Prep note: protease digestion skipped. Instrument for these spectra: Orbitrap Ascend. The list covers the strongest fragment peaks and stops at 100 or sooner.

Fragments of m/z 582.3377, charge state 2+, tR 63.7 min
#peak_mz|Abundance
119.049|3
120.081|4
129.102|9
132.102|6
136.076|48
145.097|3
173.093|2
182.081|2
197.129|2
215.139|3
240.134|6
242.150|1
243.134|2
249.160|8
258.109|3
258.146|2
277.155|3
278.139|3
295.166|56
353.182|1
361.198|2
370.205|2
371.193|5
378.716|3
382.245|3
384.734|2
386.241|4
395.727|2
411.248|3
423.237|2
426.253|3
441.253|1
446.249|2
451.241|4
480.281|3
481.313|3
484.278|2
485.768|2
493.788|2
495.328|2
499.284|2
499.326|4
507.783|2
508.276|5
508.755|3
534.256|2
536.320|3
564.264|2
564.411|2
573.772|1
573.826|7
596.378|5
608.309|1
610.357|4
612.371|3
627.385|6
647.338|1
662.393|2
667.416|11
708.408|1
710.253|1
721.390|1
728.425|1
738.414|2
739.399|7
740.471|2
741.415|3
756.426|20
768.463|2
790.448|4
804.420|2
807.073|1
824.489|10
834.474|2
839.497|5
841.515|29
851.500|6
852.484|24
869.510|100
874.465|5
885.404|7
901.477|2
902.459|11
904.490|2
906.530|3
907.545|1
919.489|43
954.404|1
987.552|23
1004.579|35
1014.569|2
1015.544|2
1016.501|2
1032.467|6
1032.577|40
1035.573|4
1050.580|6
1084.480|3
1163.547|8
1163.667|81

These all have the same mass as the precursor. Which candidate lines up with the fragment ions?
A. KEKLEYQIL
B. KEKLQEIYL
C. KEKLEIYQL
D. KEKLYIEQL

Option B. Per candidate, the matched b and y ions number 8 for A, 12 for B, 7 for C and 8 for D.

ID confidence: near certain
Fragment matches: y1 at 132.102 | imm Y at 136.076 | int(EI-CO) at 215.139 | b2-H2O at 240.134 | int(LQ) at 242.150 | int(EI) at 243.134 | int(QE) at 258.109 | b2 at 258.146 | y2-H2O at 277.155 | y2 at 295.166 | int(LQE-H2O) at 353.182 | b6-NH3^2 at 370.205 | int(LQE) at 371.193 | b6^2 at 378.716 | b3 at 386.241 | b7-H2O^2 at 426.253 | b4-H2O at 481.313 | int(LQEI) at 484.278 | int(EKLQ) at 499.284 | b4 at 499.326 | b8-H2O^2 at 507.783 | b8-NH3^2 at 508.276 | int(QEIY) at 534.256 | parent-NH3^2 at 573.826 | b5-NH3 at 610.357 | b5 at 627.385 | y5-H2O at 647.338 | b6-H2O at 738.414 | b6-NH3 at 739.399 | b6 at 756.426 | a7 at 841.515 | b7-H2O at 851.500 | b7-NH3 at 852.484 | b7 at 869.510 | y7 at 906.530 | a8 at 1004.579 | b8-H2O at 1014.569 | b8-NH3 at 1015.544 | b8 at 1032.577 | y8 at 1035.573 | parent at 1163.667